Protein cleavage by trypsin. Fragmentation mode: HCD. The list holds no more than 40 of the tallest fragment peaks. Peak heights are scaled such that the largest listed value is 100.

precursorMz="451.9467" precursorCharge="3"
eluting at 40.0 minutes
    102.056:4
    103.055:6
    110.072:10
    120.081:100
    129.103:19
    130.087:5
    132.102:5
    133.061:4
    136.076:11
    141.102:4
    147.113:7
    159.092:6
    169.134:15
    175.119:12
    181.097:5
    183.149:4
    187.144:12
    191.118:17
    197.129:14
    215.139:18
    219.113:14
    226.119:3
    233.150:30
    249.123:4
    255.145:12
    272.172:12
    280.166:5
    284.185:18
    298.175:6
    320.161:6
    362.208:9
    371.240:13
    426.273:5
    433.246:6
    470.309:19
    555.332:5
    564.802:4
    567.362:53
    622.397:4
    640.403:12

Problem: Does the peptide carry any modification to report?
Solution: No, there is none to report.

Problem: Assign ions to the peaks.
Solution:
  175.119 y1 +R
  272.172 y2 +P
  371.240 y3 +V
  470.309 y4 +V
  567.362 y5 +P
  284.185 y5^2+
  215.139 b2 +TL
  640.403 b6
  255.145 y2-NH3
  197.129 b2-H2O
  622.397 b6-H2O
  187.144 a2
  280.166 PTV-H2O internal
  298.175 PTV internal
  426.273 KPTV internal
  120.081 imm(F)

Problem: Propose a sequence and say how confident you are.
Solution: TLKPTVFPVVPR
Est. probability: 99%